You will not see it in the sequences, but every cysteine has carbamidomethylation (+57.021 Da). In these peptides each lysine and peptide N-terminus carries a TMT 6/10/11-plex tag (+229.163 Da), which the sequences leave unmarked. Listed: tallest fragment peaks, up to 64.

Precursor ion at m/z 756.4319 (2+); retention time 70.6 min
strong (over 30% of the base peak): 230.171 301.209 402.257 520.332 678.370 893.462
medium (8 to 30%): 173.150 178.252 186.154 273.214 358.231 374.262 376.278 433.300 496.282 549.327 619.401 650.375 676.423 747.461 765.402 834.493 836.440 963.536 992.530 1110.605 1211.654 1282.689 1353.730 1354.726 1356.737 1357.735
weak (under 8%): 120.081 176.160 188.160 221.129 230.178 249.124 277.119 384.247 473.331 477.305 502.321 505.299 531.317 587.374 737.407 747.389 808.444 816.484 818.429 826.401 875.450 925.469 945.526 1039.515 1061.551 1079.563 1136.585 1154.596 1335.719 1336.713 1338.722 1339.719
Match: ATFESAGVSGK
Probability: 99%
Modified residues: only the fixed ones; Formula: C61[13C]8H112N14[15N]2O21; Precursor error: +6.3 ppm; From protein: Nicotinate-nucleotide--dimethylbenzimidazole phosphoribosyltransferase (cobT, B8G2F3); Position in protein: 357-367; Taxon: Desulfitobacterium hafniense; Peptide ends: one end was not made by the enzyme; Residues the ladder does not order: none
Annotation:
120.08 imm(F)
221.13 internal TF-CO
230.17 intact tag
249.12 internal TF
273.21 a1
277.12 internal FE
301.21 b1
374.26 a2
376.28 y1
384.25 b2-H2O
402.26 b2
433.30 y2
502.32 y3-H2O
520.33 y3
531.32 b3-H2O
549.33 b3
619.40 y4
650.38 a4
676.42 y5
678.37 b4
737.41 a5
747.39 b5-H2O
747.46 y6
765.40 b5
808.44 a6
816.48 y7-H2O
818.43 b6-H2O
834.49 y7
836.44 b6
875.45 b7-H2O
893.46 b7
945.53 y8-H2O
963.54 y8
992.53 b8
1061.55 b9-H2O
1079.56 b9
1110.61 y9
1136.59 b10
1211.65 y10

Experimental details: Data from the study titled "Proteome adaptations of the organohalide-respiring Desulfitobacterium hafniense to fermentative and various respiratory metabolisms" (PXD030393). Sampled organism(s): Desulfitobacterium hafniense DCB-2. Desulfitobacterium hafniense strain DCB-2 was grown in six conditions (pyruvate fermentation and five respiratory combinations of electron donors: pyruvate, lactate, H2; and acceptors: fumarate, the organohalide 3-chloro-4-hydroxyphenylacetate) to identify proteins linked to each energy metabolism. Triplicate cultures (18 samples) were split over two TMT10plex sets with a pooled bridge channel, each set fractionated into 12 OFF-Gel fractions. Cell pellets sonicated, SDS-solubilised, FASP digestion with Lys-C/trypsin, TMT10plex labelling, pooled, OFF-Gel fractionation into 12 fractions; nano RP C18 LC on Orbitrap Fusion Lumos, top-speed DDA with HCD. Sample details: strain: DCB-2; material: cells; extract: OFF-Gel peptide fraction; fraction: 07. Protease used: trypsin. Spectra were acquired by HCD fragmentation; the instrument was Orbitrap Fusion Lumos.